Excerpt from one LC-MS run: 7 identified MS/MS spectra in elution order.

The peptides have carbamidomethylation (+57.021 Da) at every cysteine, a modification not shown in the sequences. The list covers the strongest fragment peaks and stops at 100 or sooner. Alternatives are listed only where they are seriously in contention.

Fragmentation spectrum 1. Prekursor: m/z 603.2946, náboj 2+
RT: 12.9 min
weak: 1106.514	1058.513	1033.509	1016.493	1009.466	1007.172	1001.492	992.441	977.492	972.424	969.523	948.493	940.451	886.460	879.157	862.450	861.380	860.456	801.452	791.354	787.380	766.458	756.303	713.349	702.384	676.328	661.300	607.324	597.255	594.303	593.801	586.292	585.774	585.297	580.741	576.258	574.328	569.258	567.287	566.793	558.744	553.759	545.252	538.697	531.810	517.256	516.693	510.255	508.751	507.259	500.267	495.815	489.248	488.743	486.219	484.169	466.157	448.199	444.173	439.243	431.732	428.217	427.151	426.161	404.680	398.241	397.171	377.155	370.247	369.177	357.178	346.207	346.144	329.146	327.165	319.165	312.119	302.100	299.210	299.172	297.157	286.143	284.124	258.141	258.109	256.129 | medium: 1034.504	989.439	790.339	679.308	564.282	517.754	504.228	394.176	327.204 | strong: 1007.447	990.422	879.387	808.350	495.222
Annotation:
mz,ion
394.176,y3
507.259,y4
564.282,y5
679.308,y6
808.350,y7
404.680,y7++
879.387,y8
1007.447,y9
504.228,y9++
1106.514,y10
553.759,y10++
327.204,b3
398.241,b4
489.248,y4-H2O
661.300,y6-H2O
790.339,y7-H2O
861.380,y8-H2O
989.439,y9-H2O
990.422,y9-NH3
495.222,y9-H2O++
545.252,y10-NH3++
510.255,b5-NH3
299.210,a3
370.247,a4
299.172,int VQA
302.100,int EDG
329.146,int QAE
428.217,int VQAE
444.173,int QAED
Assignment: VVQAEDGLCSK
Reliability: 0.99
Lower-ranked matches: n/a
Formula: C49H84N14O19S | Share of listed intensity explained: 72% | Cleavages seen: 8 of 10 | Protein's organism: Myxococcus xanthus | Order not shown by the fragments: C9-K11

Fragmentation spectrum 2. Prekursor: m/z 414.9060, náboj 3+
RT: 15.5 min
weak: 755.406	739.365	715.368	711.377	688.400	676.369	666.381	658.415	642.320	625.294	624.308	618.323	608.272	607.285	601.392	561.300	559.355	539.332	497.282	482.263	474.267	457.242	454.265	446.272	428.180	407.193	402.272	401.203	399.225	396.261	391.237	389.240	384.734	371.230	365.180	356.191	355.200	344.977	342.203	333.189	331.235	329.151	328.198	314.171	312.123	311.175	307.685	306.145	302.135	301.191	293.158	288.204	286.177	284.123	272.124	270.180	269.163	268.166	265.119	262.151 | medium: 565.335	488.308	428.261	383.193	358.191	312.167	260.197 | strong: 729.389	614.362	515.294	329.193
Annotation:
mz,ion
260.197,y2
389.240,y3
488.308,y4
601.392,y5
658.415,y6
328.198,b3
457.242,b4
642.320,b6
755.406,b7
371.230,y3-H2O
384.734,y7-H2O++
311.175,b3-NH3
624.308,b6-H2O
625.294,b6-NH3
Assignment: KQAEQGIVELK
Reliability: 0.90
Lower-ranked matches: n/a
Formula: C54H95N15O18 | Share of listed intensity explained: 13% | Cleavages seen: 7 of 10 | Protein's organism: Myxococcus xanthus | Order not shown by the fragments: K1-A3, L10-K11

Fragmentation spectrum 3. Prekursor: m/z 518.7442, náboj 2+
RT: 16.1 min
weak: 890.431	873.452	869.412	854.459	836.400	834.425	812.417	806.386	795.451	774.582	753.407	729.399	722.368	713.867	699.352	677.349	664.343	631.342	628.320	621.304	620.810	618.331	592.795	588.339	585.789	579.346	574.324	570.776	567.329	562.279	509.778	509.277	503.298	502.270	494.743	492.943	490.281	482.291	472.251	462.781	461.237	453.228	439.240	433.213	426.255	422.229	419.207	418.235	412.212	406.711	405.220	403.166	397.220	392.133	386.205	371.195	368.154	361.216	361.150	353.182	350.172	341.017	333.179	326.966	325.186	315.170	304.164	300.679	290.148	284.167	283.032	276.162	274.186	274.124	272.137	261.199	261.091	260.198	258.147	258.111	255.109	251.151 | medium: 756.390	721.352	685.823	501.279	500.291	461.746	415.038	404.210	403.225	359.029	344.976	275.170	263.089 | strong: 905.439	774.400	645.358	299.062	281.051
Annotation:
mz,ion
275.170,y3
404.210,y4
588.339,y6
645.358,y7
774.400,y8
905.439,y9
453.228,y9++
263.089,b2
392.133,b3
258.147,y3-NH3
386.205,y4-H2O
628.320,y7-NH3
756.390,y8-H2O
258.111,int EGA
371.195,int EGAL
Assignment: MMEGALEGAK
Reliability: 0.99
Lower-ranked matches: n/a
Formula: C42H73N11O15S2 | Share of listed intensity explained: 35% | Cleavages seen: 6 of 9 | Protein's organism: Myxococcus xanthus | Order not shown by the fragments: A5-L6, G8-K10
Probable second peptide in the scan: KSASSLGSDGFNEVR/3 at m/z 518.59, with y2 274.186, b5 461.237, b6 574.324, b7 631.342, y5 664.343

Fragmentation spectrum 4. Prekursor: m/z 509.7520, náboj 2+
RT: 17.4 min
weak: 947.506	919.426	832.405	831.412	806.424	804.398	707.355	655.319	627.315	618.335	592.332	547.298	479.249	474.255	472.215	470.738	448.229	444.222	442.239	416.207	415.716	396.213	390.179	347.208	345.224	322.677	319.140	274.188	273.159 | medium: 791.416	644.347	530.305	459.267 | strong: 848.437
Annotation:
mz,ion
448.229,y3
547.298,y4
618.335,y5
804.398,y7
919.426,y8
Assignment: VDGEAVWSR
Reliability: 0.90
Lower-ranked matches: n/a
Formula: C44H67N13O15 | Share of listed intensity explained: 7% | Cleavages seen: 5 of 8 | Protein's organism: Myxococcus xanthus | Order not shown by the fragments: G3-E4, W7-R9
Probable second peptide in the scan: AVGFNANAVR/2 at m/z 509.78, with y2 274.188, y3 345.224, y4 459.267, y5 530.305, y6 644.347, y7 791.416, y8 848.437, y9 947.506

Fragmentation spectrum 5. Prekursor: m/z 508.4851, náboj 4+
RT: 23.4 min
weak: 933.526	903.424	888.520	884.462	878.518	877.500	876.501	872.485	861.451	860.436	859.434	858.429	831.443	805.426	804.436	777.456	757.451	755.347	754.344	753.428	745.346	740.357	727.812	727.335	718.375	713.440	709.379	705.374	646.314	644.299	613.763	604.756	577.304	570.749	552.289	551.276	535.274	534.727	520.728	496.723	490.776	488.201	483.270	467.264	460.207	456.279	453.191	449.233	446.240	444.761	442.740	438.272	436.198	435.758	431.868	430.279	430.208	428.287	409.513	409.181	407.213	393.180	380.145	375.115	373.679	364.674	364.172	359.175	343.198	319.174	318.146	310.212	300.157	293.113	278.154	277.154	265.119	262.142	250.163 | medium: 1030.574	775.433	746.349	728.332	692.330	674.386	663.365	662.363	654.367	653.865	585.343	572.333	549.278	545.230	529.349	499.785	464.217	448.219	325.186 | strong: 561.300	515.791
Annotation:
mz,ion
262.142,y2
393.180,y3
464.217,y4
577.304,y5
692.330,y6
805.426,y7
453.191,b8++
534.727,b9++
613.763,b11++
409.513,b11+++
727.812,b13++
604.756,b11-H2O++
Assignment: GRDKSDDMYASIDLAMDK
Reliability: 0.90
Lower-ranked matches: n/a
Formula: C83H135N23O32S2 | Share of listed intensity explained: 9% | Cleavages seen: 8 of 17 | Protein's organism: Myxococcus xanthus | Order not shown by the fragments: G1-M8, A10-S11, D17-K18
Probable second peptide in the scan: REGSDVTIITWSR/3 at m/z 507.27, with b4 430.208, b5 545.230, y4 549.278, b6 644.299, y5 662.363, b7 745.346, b8 858.429, y7 876.501

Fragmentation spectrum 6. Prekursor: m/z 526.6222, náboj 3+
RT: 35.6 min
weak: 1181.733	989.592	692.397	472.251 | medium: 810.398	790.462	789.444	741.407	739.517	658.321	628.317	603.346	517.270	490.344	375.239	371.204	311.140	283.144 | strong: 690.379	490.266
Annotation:
mz,ion
375.239,y3
490.266,y4
603.346,y5
690.379,y6
789.444,y7
472.251,y4-H2O
658.321,b7-H2O
Assignment: VVDAGFSLVSLDLSR
Reliability: 0.90
Lower-ranked matches: n/a
Formula: C70H116N18O23 | Share of listed intensity explained: 52% | Cleavages seen: 5 of 14 | Protein's organism: Myxococcus xanthus | Order not shown by the fragments: V1-L8, L13-R15

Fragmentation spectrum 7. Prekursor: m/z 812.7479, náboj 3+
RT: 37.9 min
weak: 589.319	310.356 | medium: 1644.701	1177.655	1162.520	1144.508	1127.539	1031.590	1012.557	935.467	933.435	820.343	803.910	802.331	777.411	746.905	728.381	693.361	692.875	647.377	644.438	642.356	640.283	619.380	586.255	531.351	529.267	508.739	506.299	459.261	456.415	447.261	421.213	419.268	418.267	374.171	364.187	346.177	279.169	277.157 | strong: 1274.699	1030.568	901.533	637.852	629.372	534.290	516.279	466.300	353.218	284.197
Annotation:
mz,ion
418.267,y4
531.351,y5
644.438,y6
901.533,y9
1030.568,y10
1177.655,y11
589.319,y11++
1274.699,y12
637.852,y12++
586.255,b7
820.343,b9
933.435,b10
1162.520,b12
1012.557,y10-H2O
692.875,y13-H2O++
693.361,y13-NH3++
802.331,b9-H2O
1144.508,b12-H2O
374.171,int PFE
Assignment: GLDGGADAYLTQPFEGAELIATVK
Reliability: 0.90
Lower-ranked matches: n/a
Formula: C109H170N26O37 | Share of listed intensity explained: 37% | Cleavages seen: 10 of 23 | Protein's organism: Myxococcus xanthus | Order not shown by the fragments: G1-D7, A8-Y9, T11-Q12, G16-E18, A21-K24

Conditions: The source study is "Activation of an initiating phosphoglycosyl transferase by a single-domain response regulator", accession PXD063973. Organism: Myxococcus xanthus DK 1622. Experimental condition: strain: DK1622 background; material: cells. The proteins underwent trypsin digestion. Mass spectrometer: Orbitrap Exploris 480. Fragmentation method: HCD.